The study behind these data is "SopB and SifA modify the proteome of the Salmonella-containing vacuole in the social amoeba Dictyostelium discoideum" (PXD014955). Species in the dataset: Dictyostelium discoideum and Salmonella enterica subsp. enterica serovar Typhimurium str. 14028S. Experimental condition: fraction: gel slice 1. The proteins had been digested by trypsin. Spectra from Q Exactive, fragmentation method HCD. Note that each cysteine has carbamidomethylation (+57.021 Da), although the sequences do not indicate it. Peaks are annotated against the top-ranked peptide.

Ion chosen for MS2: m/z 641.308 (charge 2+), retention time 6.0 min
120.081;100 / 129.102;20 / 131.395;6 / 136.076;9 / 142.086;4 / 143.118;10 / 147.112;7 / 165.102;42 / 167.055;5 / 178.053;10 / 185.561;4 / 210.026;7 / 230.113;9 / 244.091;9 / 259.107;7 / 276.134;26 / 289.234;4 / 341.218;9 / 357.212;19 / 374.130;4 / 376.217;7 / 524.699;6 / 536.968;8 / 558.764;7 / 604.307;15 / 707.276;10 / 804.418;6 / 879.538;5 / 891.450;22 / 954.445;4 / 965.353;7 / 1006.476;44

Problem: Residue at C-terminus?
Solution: K (lysine).

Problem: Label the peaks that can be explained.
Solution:
ion	m/z
y(1)+ +K	147.112
y(3)+ +TQ	376.217
y(5)+ +NN	604.307
y(7)+ +SI	804.418
y(8)+ +S	891.450
y(9)+ +D	1006.476
b(2)+ +FQ	276.134
y(1)-H2O+	129.102
y(10)-H2O++	558.764
b(2)-NH3+	259.107
b(3)-NH3+	374.130
internal TQ	230.113
internal QD	244.091
F immonium	120.081

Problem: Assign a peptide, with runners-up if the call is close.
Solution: FQDSSINNTQK
Assignment confidence: almost certain, 99%